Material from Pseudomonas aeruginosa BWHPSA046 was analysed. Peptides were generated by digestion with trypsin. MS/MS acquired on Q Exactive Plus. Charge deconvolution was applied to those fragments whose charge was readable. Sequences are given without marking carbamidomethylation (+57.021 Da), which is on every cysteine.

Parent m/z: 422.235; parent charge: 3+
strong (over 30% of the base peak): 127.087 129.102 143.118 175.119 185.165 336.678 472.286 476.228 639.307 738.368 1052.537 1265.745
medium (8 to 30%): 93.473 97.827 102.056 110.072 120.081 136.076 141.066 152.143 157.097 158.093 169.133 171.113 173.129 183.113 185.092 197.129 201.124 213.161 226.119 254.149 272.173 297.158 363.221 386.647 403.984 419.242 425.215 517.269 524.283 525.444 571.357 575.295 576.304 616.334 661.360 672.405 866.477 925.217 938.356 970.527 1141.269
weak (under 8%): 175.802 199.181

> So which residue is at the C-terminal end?
Arginine (R)

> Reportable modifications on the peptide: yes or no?
No, nothing to report.

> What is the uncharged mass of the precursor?
Take the m/z, subtract 1.00728, multiply what remains by 3, and you get 1263.683 Da.

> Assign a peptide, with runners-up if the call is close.
IVADKVDVYSR
Confidence: 99%

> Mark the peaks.
185.165 = a2, 639.307 = y5, 738.368 = y6, 175.119 = y1, 1052.537 = y9, 136.076 = Y immonium, 866.477 = y7, 524.283 = y4, 576.304 = y10 2+, 213.161 = b2, 158.093 = y1-NH3, 425.215 = y3

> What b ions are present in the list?
b2.

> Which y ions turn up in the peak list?
y1, y3, y4, y5, y6, y7, y9 and y10.

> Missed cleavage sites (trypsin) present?
1; cleavage was missed after K5.